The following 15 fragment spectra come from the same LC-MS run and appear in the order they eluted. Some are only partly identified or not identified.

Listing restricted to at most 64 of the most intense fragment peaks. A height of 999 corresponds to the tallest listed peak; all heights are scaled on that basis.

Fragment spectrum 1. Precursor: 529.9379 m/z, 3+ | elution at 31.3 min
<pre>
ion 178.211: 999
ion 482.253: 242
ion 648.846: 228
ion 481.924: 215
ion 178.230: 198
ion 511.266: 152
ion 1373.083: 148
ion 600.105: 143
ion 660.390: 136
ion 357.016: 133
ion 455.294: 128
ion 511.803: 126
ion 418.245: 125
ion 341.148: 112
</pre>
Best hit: GSFGKDQAHK(gg)GSVR (0.55); else GSFGK(gg)DQAHKGSVR (0.05)
Peak annotations, taking the likeliest candidate:
<pre>
ion 178.211: 999 [unknown]
ion 482.253: 242 [unknown]
ion 648.846: 228 [y11++]
ion 481.924: 215 [y12+++]
ion 178.230: 198 [unknown]
ion 511.266: 152 [unknown]
ion 1373.083: 148 [unknown]
ion 600.105: 143 [unknown]
ion 660.390: 136 [y5]
ion 357.016: 133 [unknown]
ion 455.294: 128 [unknown]
ion 511.803: 126 [unknown]
ion 418.245: 125 [y4]
ion 341.148: 112 [unknown]
</pre>

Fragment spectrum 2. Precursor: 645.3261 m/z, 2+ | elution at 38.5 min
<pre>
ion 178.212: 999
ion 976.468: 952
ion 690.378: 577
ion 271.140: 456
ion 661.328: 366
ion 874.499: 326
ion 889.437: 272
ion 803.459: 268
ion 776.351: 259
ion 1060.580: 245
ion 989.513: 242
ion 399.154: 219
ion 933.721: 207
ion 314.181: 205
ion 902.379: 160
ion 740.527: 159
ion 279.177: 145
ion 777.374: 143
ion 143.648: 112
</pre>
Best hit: AK(gg)SLDGVTNDR (0.90)
Modified residues: a diglycine remnant of ubiquitin on K2
Molecular formula: C51H88N18O21
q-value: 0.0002
Peak annotations:
<pre>
ion 178.212: 999 [unknown]
ion 976.468: 952 [y9]
ion 690.378: 577 [unknown]
ion 271.140: 456 [unknown]
ion 661.328: 366 [y6]
ion 874.499: 326 [unknown]
ion 889.437: 272 [y8]
ion 803.459: 268 [unknown]
ion 776.351: 259 [y7]
ion 1060.580: 245 [unknown]
ion 989.513: 242 [unknown]
ion 399.154: 219 [unknown]
ion 933.721: 207 [unknown]
ion 314.181: 205 [b2]
ion 902.379: 160 [unknown]
ion 740.527: 159 [unknown]
ion 279.177: 145 [unknown]
ion 777.374: 143 [unknown]
ion 143.648: 112 [unknown]
</pre>

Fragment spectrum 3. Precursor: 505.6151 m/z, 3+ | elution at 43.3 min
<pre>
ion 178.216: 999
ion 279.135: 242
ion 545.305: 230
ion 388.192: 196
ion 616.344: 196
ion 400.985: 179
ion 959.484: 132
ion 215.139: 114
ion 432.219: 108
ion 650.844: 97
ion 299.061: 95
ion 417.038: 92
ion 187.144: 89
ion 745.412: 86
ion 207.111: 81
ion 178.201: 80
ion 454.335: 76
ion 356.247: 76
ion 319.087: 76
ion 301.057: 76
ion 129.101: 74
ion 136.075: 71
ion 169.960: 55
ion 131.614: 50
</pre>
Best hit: LTVK(gg)SQQALQER (0.90)
Modified residues: a diglycine remnant of ubiquitin on K4
Molecular formula: C63H111N21O22
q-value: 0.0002
Peak annotations:
<pre>
ion 178.216: 999 [unknown]
ion 279.135: 242 [unknown]
ion 545.305: 230 [y4]
ion 388.192: 196 [unknown]
ion 616.344: 196 [y5]
ion 400.985: 179 [unknown]
ion 959.484: 132 [y8]
ion 215.139: 114 [b2]
ion 432.219: 108 [y3]
ion 650.844: 97 [y10++]
ion 299.061: 95 [unknown]
ion 417.038: 92 [unknown]
ion 187.144: 89 [a2]
ion 745.412: 86 [unknown]
ion 207.111: 81 [unknown]
ion 178.201: 80 [unknown]
ion 454.335: 76 [unknown]
ion 356.247: 76 [unknown]
ion 319.087: 76 [unknown]
ion 301.057: 76 [unknown]
ion 129.101: 74 [unknown]
ion 136.075: 71 [unknown]
ion 169.960: 55 [unknown]
ion 131.614: 50 [unknown]
</pre>

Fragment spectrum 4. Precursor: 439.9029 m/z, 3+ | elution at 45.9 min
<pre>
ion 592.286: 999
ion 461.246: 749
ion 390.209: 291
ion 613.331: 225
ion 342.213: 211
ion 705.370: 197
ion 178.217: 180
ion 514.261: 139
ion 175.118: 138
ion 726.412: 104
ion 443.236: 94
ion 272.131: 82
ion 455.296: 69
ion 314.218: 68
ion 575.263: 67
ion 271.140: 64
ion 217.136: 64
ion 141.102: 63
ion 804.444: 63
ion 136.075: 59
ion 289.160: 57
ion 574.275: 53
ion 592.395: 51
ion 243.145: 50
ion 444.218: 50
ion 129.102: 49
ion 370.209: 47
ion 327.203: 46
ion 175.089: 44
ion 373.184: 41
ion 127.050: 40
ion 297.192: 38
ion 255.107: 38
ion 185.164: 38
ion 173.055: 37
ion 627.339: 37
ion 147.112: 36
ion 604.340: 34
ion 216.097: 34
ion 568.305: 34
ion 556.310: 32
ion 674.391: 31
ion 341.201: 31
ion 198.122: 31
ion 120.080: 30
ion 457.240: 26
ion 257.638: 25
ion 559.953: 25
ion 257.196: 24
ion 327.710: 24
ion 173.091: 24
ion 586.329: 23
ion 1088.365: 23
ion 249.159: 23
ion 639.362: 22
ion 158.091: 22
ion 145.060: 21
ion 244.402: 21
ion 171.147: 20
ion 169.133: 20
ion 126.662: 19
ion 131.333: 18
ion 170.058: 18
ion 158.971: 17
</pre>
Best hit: GDVK(gg)VIMATNR (0.99)
Modified residues: a diglycine remnant of ubiquitin on K4
Molecular formula: C54H96N18O18S
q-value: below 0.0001
Peak annotations:
<pre>
ion 592.286: 999 [y5]
ion 461.246: 749 [y4]
ion 390.209: 291 [y3]
ion 613.331: 225 [b5]
ion 342.213: 211 [internal VK(gg)]
ion 705.370: 197 [y6]
ion 178.217: 180 [unknown]
ion 514.261: 139 [b4]
ion 175.118: 138 [y1]
ion 726.412: 104 [b6]
ion 443.236: 94 [y4-H2O]
ion 272.131: 82 [y2-NH3]
ion 455.296: 69 [internal K(gg)VI]
ion 314.218: 68 [internal VK(gg)-CO]
ion 575.263: 67 [y5-NH3]
ion 271.140: 64 [unknown]
ion 217.136: 64 [unknown]
ion 141.102: 63 [unknown]
ion 804.444: 63 [y7]
ion 136.075: 59 [unknown]
ion 289.160: 57 [y2]
ion 574.275: 53 [y5-H2O]
ion 592.395: 51 [unknown]
ion 243.145: 50 [unknown]
ion 444.218: 50 [y4-NH3]
ion 129.102: 49 [unknown]
ion 370.209: 47 [unknown]
ion 327.203: 46 [unknown]
ion 175.089: 44 [unknown]
ion 373.184: 41 [y3-NH3]
ion 127.050: 40 [unknown]
ion 297.192: 38 [unknown]
ion 255.107: 38 [unknown]
ion 185.164: 38 [unknown]
ion 173.055: 37 [b2]
ion 627.339: 37 [unknown]
ion 147.112: 36 [unknown]
ion 604.340: 34 [unknown]
ion 216.097: 34 [internal TN]
ion 568.305: 34 [unknown]
ion 556.310: 32 [internal DVK(gg)V]
ion 674.391: 31 [unknown]
ion 341.201: 31 [unknown]
ion 198.122: 31 [unknown]
ion 120.080: 30 [unknown]
ion 457.240: 26 [internal DVK(gg)]
ion 257.638: 25 [b4++]
ion 559.953: 25 [unknown]
ion 257.196: 24 [unknown]
ion 327.710: 24 [unknown]
ion 173.091: 24 [internal AT]
ion 586.329: 23 [unknown]
ion 1088.365: 23 [unknown]
ion 249.159: 23 [unknown]
ion 639.362: 22 [unknown]
ion 158.091: 22 [y1-NH3]
ion 145.060: 21 [a2]
ion 244.402: 21 [unknown]
ion 171.147: 20 [unknown]
ion 169.133: 20 [unknown]
ion 126.662: 19 [unknown]
ion 131.333: 18 [unknown]
ion 170.058: 18 [unknown]
ion 158.971: 17 [unknown]
</pre>

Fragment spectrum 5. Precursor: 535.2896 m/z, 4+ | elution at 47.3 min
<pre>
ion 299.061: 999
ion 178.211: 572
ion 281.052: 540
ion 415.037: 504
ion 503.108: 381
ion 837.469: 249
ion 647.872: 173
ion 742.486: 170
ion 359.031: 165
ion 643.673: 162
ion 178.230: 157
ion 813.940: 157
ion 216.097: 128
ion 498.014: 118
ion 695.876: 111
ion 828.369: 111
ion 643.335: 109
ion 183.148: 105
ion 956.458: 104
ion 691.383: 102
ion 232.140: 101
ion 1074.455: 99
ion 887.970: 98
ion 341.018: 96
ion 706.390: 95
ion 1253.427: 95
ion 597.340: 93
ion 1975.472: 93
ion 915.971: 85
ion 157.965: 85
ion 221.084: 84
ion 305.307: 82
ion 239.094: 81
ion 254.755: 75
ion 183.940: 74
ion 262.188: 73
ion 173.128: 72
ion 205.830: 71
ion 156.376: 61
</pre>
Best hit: LPPGFSASSTVEKPSK(gg)VHR (0.90)
Modified residues: a diglycine remnant of ubiquitin on K16
Molecular formula: C94H152N28O29
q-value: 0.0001
Peak annotations:
<pre>
ion 299.061: 999 [unknown]
ion 178.211: 572 [unknown]
ion 281.052: 540 [unknown]
ion 415.037: 504 [unknown]
ion 503.108: 381 [unknown]
ion 837.469: 249 [y6]
ion 647.872: 173 [y10++]
ion 742.486: 170 [unknown]
ion 359.031: 165 [unknown]
ion 643.673: 162 [y17+++ isotope]
ion 178.230: 157 [unknown]
ion 813.940: 157 [y14++]
ion 216.097: 128 [unknown]
ion 498.014: 118 [unknown]
ion 695.876: 111 [unknown]
ion 828.369: 111 [unknown]
ion 643.335: 109 [y17+++]
ion 183.148: 105 [a2]
ion 956.458: 104 [unknown]
ion 691.383: 102 [y11++]
ion 232.140: 101 [unknown]
ion 1074.455: 99 [unknown]
ion 887.970: 98 [unknown]
ion 341.018: 96 [unknown]
ion 706.390: 95 [unknown]
ion 1253.427: 95 [unknown]
ion 597.340: 93 [y9++]
ion 1975.472: 93 [unknown]
ion 915.971: 85 [y16++]
ion 157.965: 85 [unknown]
ion 221.084: 84 [unknown]
ion 305.307: 82 [unknown]
ion 239.094: 81 [unknown]
ion 254.755: 75 [unknown]
ion 183.940: 74 [unknown]
ion 262.188: 73 [unknown]
ion 173.128: 72 [unknown]
ion 205.830: 71 [unknown]
ion 156.376: 61 [unknown]
</pre>

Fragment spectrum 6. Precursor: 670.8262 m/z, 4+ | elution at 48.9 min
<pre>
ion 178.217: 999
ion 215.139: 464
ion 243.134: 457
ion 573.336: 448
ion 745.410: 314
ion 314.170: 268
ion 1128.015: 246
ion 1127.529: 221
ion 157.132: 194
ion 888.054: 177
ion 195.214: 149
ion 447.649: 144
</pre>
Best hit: LEAIEDDSVKETDSSSASAATPSK(gg)K (0.55)
Peak annotations:
<pre>
ion 178.217: 999 [unknown]
ion 215.139: 464 [a2]
ion 243.134: 457 [b2]
ion 573.336: 448 [y4]
ion 745.410: 314 [y6]
ion 314.170: 268 [b3]
ion 1128.015: 246 [unknown]
ion 1127.529: 221 [y21++]
ion 157.132: 194 [unknown]
ion 888.054: 177 [unknown]
ion 195.214: 149 [unknown]
ion 447.649: 144 [unknown]
</pre>

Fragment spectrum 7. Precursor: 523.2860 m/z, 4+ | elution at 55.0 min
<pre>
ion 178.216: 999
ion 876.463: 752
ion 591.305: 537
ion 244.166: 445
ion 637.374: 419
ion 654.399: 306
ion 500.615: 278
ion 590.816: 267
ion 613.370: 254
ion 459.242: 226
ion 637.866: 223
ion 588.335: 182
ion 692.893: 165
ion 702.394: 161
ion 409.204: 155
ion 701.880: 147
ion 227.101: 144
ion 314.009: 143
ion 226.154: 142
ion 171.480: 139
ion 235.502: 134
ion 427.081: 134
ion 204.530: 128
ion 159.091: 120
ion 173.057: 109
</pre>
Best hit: HPK(gg)NPEVGLKPVWYSPK (0.90)
Modified residues: a diglycine remnant of ubiquitin on K3
Molecular formula: C98H148N26O25
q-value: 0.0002
Peak annotations:
<pre>
ion 178.216: 999 [unknown]
ion 876.463: 752 [y7]
ion 591.305: 537 [b4]
ion 244.166: 445 [y2]
ion 637.374: 419 [y11++]
ion 654.399: 306 [unknown]
ion 500.615: 278 [y13+++]
ion 590.816: 267 [unknown]
ion 613.370: 254 [unknown]
ion 459.242: 226 [b3-H2O]
ion 637.866: 223 [unknown]
ion 588.335: 182 [unknown]
ion 692.893: 165 [y12-H2O++]
ion 702.394: 161 [unknown]
ion 409.204: 155 [b6++]
ion 701.880: 147 [y12++]
ion 227.101: 144 [unknown]
ion 314.009: 143 [unknown]
ion 226.154: 142 [y2-H2O]
ion 171.480: 139 [unknown]
ion 235.502: 134 [unknown]
ion 427.081: 134 [unknown]
ion 204.530: 128 [unknown]
ion 159.091: 120 [immonium W]
ion 173.057: 109 [unknown]
</pre>

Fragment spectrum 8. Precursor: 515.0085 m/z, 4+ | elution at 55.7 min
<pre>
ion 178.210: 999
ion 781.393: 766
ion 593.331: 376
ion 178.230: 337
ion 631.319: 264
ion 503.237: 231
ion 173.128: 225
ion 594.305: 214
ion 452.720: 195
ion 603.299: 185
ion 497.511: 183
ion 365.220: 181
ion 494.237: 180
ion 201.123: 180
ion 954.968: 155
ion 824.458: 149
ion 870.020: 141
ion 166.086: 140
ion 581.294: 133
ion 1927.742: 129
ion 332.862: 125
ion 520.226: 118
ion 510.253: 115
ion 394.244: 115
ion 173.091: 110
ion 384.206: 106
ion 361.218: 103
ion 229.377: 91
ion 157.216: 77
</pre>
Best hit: LSPK(gg)HPESNTAGMDIFAK (0.90)
Modified residues: a diglycine remnant of ubiquitin on K4
Molecular formula: C89H141N25O29S
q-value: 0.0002
Peak annotations:
<pre>
ion 178.210: 999 [unknown]
ion 781.393: 766 [y7]
ion 593.331: 376 [y5]
ion 178.230: 337 [unknown]
ion 631.319: 264 [unknown]
ion 503.237: 231 [unknown]
ion 173.128: 225 [a2]
ion 594.305: 214 [unknown]
ion 452.720: 195 [unknown]
ion 603.299: 185 [b10++]
ion 497.511: 183 [unknown]
ion 365.220: 181 [y3]
ion 494.237: 180 [unknown]
ion 201.123: 180 [b2]
ion 954.968: 155 [unknown]
ion 824.458: 149 [unknown]
ion 870.020: 141 [unknown]
ion 166.086: 140 [unknown]
ion 581.294: 133 [unknown]
ion 1927.742: 129 [unknown]
ion 332.862: 125 [unknown]
ion 520.226: 118 [unknown]
ion 510.253: 115 [unknown]
ion 394.244: 115 [unknown]
ion 173.091: 110 [unknown]
ion 384.206: 106 [unknown]
ion 361.218: 103 [unknown]
ion 229.377: 91 [unknown]
ion 157.216: 77 [unknown]
</pre>

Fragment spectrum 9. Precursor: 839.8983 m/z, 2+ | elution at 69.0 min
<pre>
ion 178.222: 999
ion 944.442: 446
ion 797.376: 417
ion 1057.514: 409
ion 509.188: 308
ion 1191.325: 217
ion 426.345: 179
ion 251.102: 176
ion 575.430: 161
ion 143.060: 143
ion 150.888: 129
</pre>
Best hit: SYEEIIFGK(gg)YC(cam)R (0.90)
Modified residues: a diglycine remnant of ubiquitin on K9 and carbamidomethylation on C11
Molecular formula: C75H111N19O23S
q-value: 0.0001
Peak annotations:
<pre>
ion 178.222: 999 [unknown]
ion 944.442: 446 [y6]
ion 797.376: 417 [y5]
ion 1057.514: 409 [y7]
ion 509.188: 308 [b4]
ion 1191.325: 217 [unknown]
ion 426.345: 179 [unknown]
ion 251.102: 176 [b2]
ion 575.430: 161 [unknown]
ion 143.060: 143 [unknown]
ion 150.888: 129 [unknown]
</pre>

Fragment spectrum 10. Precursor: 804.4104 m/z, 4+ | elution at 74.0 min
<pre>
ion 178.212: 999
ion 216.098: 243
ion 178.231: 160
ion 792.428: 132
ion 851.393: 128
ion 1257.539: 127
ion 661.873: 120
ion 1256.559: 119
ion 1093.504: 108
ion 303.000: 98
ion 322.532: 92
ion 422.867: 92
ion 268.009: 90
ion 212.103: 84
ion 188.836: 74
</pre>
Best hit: SQPLQNVSTVLQK(gg)PNPLYNQNTDM(ox)VQK (0.60)
Peak annotations:
<pre>
ion 178.212: 999 [unknown]
ion 216.098: 243 [b2]
ion 178.231: 160 [unknown]
ion 792.428: 132 [unknown]
ion 851.393: 128 [y7]
ion 1257.539: 127 [unknown]
ion 661.873: 120 [unknown]
ion 1256.559: 119 [y10]
ion 1093.504: 108 [y9]
ion 303.000: 98 [unknown]
ion 322.532: 92 [unknown]
ion 422.867: 92 [unknown]
ion 268.009: 90 [unknown]
ion 212.103: 84 [unknown]
ion 188.836: 74 [unknown]
</pre>

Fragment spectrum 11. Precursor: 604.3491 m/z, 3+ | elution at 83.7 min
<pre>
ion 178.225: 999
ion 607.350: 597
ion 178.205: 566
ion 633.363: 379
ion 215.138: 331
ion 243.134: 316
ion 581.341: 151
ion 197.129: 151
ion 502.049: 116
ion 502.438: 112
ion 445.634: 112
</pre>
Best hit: EIIELPLK(gg)QPELFK (0.60)
Peak annotations:
<pre>
ion 178.225: 999 [unknown]
ion 607.350: 597 [y9++]
ion 178.205: 566 [unknown]
ion 633.363: 379 [y5]
ion 215.138: 331 [a2]
ion 243.134: 316 [b2]
ion 581.341: 151 [b9-NH3++]
ion 197.129: 151 [unknown]
ion 502.049: 116 [unknown]
ion 502.438: 112 [unknown]
ion 445.634: 112 [unknown]
</pre>

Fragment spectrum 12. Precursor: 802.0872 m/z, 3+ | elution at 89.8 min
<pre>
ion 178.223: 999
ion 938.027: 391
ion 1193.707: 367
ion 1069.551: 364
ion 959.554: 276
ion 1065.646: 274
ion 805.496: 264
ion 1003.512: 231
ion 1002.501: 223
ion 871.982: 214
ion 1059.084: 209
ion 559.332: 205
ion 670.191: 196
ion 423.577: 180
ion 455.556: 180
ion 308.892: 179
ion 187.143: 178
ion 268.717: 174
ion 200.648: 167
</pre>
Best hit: C(cam)QK(gg)LTDDHVQFLIYQILR (0.60)
Peak annotations:
<pre>
ion 178.223: 999 [unknown]
ion 938.027: 391 [unknown]
ion 1193.707: 367 [y9]
ion 1069.551: 364 [unknown]
ion 959.554: 276 [unknown]
ion 1065.646: 274 [y8]
ion 805.496: 264 [y6]
ion 1003.512: 231 [unknown]
ion 1002.501: 223 [b15++]
ion 871.982: 214 [y14-H2O++]
ion 1059.084: 209 [unknown]
ion 559.332: 205 [unknown]
ion 670.191: 196 [unknown]
ion 423.577: 180 [unknown]
ion 455.556: 180 [unknown]
ion 308.892: 179 [unknown]
ion 187.143: 178 [unknown]
ion 268.717: 174 [unknown]
ion 200.648: 167 [unknown]
</pre>

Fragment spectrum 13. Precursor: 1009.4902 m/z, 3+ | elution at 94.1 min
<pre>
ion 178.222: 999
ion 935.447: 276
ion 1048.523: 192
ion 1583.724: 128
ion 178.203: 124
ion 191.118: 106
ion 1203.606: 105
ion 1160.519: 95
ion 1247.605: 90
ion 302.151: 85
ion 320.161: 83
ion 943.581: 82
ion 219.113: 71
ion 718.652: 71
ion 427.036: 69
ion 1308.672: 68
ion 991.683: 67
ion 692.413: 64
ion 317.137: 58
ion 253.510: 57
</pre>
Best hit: AFTVDSPVQQALWC(cam)DFIISQDK(gg)SEK (0.90)
Modified residues: carbamidomethylation on C14 and a diglycine remnant of ubiquitin on K22
Molecular formula: C134H204N34O44S
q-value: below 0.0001
Peak annotations:
<pre>
ion 178.222: 999 [unknown]
ion 935.447: 276 [y7]
ion 1048.523: 192 [y8]
ion 1583.724: 128 [y12]
ion 178.203: 124 [unknown]
ion 191.118: 106 [a2]
ion 1203.606: 105 [y19++]
ion 1160.519: 95 [unknown]
ion 1247.605: 90 [unknown]
ion 302.151: 85 [b3-H2O]
ion 320.161: 83 [b3]
ion 943.581: 82 [unknown]
ion 219.113: 71 [b2]
ion 718.652: 71 [unknown]
ion 427.036: 69 [unknown]
ion 1308.672: 68 [y10]
ion 991.683: 67 [unknown]
ion 692.413: 64 [unknown]
ion 317.137: 58 [unknown]
ion 253.510: 57 [unknown]
</pre>

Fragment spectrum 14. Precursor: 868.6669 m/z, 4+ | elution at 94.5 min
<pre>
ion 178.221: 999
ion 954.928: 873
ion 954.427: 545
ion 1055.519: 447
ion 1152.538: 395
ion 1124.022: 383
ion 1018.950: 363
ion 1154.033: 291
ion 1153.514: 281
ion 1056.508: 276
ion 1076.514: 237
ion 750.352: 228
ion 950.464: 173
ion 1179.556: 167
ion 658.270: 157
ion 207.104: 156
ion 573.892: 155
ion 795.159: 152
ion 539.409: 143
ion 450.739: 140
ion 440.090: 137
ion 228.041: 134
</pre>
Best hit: VPLNTC(cam)LQELGPLEPEEMIEHC(cam)LK(gg)C(cam)YGK (0.50); else VPLNTC(cam)LQELGPLEPEEMIEHC(cam)LKC(cam)YGK(gg) (0.10)
Peak annotations, taking the likeliest candidate:
<pre>
ion 178.221: 999 [unknown]
ion 954.928: 873 [y14++ isotope]
ion 954.427: 545 [y14++]
ion 1055.519: 447 [b9]
ion 1152.538: 395 [y18++]
ion 1124.022: 383 [y17++]
ion 1018.950: 363 [y15++]
ion 1154.033: 291 [unknown]
ion 1153.514: 281 [unknown]
ion 1056.508: 276 [unknown]
ion 1076.514: 237 [unknown]
ion 750.352: 228 [unknown]
ion 950.464: 173 [unknown]
ion 1179.556: 167 [y8]
ion 658.270: 157 [unknown]
ion 207.104: 156 [unknown]
ion 573.892: 155 [unknown]
ion 795.159: 152 [unknown]
ion 539.409: 143 [unknown]
ion 450.739: 140 [unknown]
ion 440.090: 137 [unknown]
ion 228.041: 134 [unknown]
</pre>

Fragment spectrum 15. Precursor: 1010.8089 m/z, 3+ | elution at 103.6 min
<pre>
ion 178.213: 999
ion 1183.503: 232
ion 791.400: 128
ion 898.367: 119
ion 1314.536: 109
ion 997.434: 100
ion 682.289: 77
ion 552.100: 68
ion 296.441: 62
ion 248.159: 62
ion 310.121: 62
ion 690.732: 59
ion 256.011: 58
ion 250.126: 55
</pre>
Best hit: SGAK(gg)YGLPDSLAILSEMGEVTDGMMDTK (0.90)
Modified residues: a diglycine remnant of ubiquitin on K4
Molecular formula: C127H208N32O47S3
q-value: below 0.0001
Peak annotations:
<pre>
ion 178.213: 999 [unknown]
ion 1183.503: 232 [y11]
ion 791.400: 128 [b7]
ion 898.367: 119 [y8]
ion 1314.536: 109 [y12]
ion 997.434: 100 [y9]
ion 682.289: 77 [y6]
ion 552.100: 68 [unknown]
ion 296.441: 62 [unknown]
ion 248.159: 62 [y2]
ion 310.121: 62 [unknown]
ion 690.732: 59 [unknown]
ion 256.011: 58 [unknown]
ion 250.126: 55 [unknown]
</pre>

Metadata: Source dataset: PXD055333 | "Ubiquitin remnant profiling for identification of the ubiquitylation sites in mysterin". Material from Homo sapiens was analysed. HEK293T lysates trypsin-digested; K-ε-GG ubiquitin remnant peptides enriched (PTMScan kit); EASY-nLC 1200 C18 120-min gradient; Orbitrap Fusion Lumos DDA, HCD 30%. Sample details: strain: HEK293T; material: cells; genotype: mysterin RING finger and ATPase mutant (H4014N/K2426A/K2775A) overexpression; extract: K-ε-GG ubiquitin remnant peptide enrichment. The digestion used trypsin. Acquisition details: instrument Orbitrap Fusion Lumos, fragmentation HCD.